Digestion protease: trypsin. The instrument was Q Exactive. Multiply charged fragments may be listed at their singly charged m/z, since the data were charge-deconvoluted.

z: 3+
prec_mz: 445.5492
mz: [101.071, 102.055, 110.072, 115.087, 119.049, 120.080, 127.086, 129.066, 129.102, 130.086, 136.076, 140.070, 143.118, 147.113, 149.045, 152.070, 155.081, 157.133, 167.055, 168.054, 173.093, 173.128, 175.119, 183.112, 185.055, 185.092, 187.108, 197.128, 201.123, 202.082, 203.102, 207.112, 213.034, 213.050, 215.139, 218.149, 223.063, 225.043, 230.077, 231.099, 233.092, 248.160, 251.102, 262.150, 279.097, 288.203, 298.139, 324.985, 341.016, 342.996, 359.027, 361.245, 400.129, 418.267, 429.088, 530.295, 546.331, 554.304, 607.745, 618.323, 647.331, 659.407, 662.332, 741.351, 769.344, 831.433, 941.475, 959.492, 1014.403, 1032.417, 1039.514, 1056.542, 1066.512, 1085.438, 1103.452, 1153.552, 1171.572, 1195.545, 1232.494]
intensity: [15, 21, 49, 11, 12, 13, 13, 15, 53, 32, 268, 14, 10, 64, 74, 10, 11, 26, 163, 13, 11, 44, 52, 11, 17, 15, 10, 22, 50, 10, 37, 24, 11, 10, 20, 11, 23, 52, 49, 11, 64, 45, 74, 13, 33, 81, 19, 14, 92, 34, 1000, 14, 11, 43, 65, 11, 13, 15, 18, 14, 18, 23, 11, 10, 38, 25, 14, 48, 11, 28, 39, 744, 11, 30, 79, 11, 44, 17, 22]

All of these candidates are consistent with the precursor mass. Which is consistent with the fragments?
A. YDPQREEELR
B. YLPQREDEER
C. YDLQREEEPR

Answer: A

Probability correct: 0.99
Peak annotations:
101.071	immonium Q
102.055	immonium E
136.076	immonium Y
175.119	y1
251.102	a2
279.097	b2
288.203	y2
769.344	int PQREEE
831.433	y6
941.475	y7-H2O
959.492	y7
1039.514	y8-NH3
1056.542	y8
1153.552	y9-H2O
1171.572	y9